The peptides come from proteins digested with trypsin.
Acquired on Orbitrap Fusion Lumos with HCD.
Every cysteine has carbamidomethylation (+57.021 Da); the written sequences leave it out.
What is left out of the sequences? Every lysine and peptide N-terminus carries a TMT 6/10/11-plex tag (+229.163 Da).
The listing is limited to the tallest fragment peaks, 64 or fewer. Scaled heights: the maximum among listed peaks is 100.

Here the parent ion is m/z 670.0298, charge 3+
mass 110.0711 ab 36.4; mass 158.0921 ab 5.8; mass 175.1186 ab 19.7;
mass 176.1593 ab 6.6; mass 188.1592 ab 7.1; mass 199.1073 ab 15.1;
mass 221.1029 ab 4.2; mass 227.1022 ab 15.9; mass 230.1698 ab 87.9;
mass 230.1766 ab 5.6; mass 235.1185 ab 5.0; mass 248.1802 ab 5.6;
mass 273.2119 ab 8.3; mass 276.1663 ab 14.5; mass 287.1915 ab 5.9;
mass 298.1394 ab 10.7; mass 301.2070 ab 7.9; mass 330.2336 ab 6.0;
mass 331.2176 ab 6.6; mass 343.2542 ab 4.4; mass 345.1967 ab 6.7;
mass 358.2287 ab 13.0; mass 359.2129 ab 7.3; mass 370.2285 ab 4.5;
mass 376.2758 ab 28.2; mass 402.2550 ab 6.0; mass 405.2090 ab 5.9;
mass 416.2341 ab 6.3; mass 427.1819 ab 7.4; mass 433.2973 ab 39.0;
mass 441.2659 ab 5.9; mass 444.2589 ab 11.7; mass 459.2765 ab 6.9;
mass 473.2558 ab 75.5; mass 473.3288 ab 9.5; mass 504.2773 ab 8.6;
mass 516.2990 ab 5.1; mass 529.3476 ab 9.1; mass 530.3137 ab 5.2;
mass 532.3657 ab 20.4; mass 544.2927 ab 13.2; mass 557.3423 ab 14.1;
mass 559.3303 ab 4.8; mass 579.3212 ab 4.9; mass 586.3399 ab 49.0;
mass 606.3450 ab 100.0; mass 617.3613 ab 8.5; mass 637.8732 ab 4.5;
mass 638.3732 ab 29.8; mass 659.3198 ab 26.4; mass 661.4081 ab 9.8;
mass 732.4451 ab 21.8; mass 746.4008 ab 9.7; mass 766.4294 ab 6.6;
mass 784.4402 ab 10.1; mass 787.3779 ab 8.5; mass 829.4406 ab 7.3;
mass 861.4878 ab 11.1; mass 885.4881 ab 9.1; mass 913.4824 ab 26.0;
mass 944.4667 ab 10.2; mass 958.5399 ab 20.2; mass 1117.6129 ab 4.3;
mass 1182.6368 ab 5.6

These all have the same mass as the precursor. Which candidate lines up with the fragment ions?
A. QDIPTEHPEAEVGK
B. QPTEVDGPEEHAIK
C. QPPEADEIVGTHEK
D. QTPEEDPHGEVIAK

A
Matches (b and y ions) = 12 for A, 3 for B, 2 for C and 4 for D.

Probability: 0.99
Assignments: 110.0711 immonium H | 230.1698 cleaved tag | 298.1394 int(PEA) | 330.2336 a1 | 358.2287 b1 | 376.2758 y1 | 427.1819 int(PEAE) | 433.2973 y2 | 473.2558 b2 | 532.3657 y3 | 586.3399 b3 | 661.4081 y4 | 732.4451 y5 | 766.4294 b5-H2O | 784.4402 b5 | 861.4878 y6 | 885.4881 a6 | 913.4824 b6 | 958.5399 y7